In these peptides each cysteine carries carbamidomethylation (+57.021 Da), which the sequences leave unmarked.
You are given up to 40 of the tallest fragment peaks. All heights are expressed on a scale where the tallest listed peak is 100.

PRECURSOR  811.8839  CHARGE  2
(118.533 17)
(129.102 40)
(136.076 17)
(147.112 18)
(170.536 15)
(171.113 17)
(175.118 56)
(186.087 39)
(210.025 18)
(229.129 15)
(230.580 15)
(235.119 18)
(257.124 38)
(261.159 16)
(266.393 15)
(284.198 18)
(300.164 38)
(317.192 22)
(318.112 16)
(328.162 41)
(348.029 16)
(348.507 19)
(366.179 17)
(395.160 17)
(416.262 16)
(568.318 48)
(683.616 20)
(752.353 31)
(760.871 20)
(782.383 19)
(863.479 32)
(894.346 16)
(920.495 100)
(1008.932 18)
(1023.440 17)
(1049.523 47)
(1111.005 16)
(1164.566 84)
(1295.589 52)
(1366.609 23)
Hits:
1) GGAAAMDEGGGGYLVAAR [confident]
PTMs: none | Elemental formula: C67H107N21O24S | Theoretical neutral mass: 1621.7519 Da | Precursor error: +0.9 ppm | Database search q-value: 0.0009 | Observed mass: 1621.753 Da | Order not fixed by the main ion series: G1-A3, D7-E8, G10-L14
Peak annotations: 175.118 y1; 317.192 y3; 416.262 y4; 863.479 y9; 920.495 y10; 1164.566 y12; 186.087 b3; 257.124 b4; 328.162 b5; 229.129 y2-NH3; 300.164 y3-NH3; 171.113 int VA; 284.198 int LVA; 318.112 int AMD; 136.076 imm(Y)

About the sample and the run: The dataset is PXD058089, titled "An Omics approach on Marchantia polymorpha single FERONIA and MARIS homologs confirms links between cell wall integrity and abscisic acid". The sample analysed here came from Marchantia polymorpha. Recorded for this sample: run type: fraction series; material: thallus with rhizoids; pooled conditions: Tak-1, Tak-2, Mpfer-1, Mpmri-1; extract: strong cation exchange fractionation; fraction: SCX fraction 5. Digestion of the proteins employed trypsin. Mass spectrometer: Q Exactive Plus. Fragmentation method: HCD.